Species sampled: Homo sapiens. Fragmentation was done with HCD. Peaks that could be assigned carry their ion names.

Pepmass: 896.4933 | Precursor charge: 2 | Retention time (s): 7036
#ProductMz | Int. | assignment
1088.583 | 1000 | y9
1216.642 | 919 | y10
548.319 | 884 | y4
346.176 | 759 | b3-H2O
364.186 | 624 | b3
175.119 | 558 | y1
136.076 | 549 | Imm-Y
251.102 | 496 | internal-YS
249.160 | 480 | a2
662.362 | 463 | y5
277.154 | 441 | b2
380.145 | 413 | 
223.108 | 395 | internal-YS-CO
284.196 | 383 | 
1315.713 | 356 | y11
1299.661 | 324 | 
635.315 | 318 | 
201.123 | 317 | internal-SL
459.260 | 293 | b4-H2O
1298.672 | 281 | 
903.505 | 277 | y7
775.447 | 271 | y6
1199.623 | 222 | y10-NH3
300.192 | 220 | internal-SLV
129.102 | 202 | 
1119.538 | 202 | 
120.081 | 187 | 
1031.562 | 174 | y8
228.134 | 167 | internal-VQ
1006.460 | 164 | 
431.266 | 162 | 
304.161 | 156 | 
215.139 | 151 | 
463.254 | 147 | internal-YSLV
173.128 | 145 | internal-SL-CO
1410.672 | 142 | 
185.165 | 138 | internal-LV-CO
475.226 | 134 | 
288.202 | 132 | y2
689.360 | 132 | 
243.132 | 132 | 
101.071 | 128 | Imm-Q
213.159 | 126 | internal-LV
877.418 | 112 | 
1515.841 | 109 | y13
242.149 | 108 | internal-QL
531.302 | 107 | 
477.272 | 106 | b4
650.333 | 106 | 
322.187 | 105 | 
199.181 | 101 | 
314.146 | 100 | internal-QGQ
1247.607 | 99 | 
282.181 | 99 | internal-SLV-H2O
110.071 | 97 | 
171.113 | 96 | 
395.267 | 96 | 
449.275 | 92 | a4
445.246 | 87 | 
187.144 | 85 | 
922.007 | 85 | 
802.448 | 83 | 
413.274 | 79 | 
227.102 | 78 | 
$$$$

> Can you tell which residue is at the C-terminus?
R, that is, arginine.

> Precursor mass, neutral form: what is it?
First m/z − 1.00728, then × 2: 1790.972 Da.

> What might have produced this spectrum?
LYSLVQGQQLNPYLR, near certain, 99%

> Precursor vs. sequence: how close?
The error is +2.3 ppm, given a calculated m/z of 896.4912.

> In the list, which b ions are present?
b2, b3 and b4.

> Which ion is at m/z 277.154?
Ion b2 is the peak at m/z 277.154: the first 2 residues (LY), charge 1+.

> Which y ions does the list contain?
y1, y2, y4, y5, y6, y7, y8, y9, y10, y11 and y13.